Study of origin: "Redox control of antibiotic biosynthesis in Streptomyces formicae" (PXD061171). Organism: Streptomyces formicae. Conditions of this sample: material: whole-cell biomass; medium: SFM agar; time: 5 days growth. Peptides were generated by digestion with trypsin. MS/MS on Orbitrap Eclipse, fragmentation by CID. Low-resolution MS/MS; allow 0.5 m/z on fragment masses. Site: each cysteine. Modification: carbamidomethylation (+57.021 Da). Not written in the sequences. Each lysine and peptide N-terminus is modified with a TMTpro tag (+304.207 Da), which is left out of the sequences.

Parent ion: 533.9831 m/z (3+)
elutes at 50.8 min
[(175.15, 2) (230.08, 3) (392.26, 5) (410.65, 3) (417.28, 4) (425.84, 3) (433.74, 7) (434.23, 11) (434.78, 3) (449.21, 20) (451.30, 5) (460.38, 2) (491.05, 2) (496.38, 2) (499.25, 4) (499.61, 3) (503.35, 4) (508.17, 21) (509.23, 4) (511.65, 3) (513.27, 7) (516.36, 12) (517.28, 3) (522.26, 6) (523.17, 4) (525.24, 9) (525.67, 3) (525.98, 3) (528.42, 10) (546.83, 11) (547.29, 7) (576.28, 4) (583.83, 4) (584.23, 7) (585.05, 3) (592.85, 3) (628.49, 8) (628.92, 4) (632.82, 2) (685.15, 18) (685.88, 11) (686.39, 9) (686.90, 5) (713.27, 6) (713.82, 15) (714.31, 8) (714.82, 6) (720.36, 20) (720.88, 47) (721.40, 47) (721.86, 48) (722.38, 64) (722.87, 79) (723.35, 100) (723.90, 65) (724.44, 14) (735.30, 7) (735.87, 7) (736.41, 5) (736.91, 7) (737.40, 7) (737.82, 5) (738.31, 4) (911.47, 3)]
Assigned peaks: y(1) +R (175.15) | y(4) +YLG (508.17) | y(7)(2+) +KPE (583.83) | b(1) +E (434.23) | b(4)(2+) +KPE (546.83) | b(5)(2+) +Y (628.49) | b(6)(2+) +L (685.15) | b(7)(2+) +G (713.82) | parent-H2O(3+) (528.42) | y(4)+i (509.23)
Suggested sequence: EKPEYLGR
Est. probability: 0.90
Molecular formula: C60[13C]14H120N14[15N]4O20 | Theoretical neutral mass: 1598.9277 Da | Precursor error: -0.2 ppm | Explained intensity: 13% | Backbone bonds with an ion: 5 of 7 | Source protein: Enoyl-CoA hydratase (KY5_5250c, A0A291QFD4) | Position in protein: 259-266 | Order not shown by the fragments: K2-E4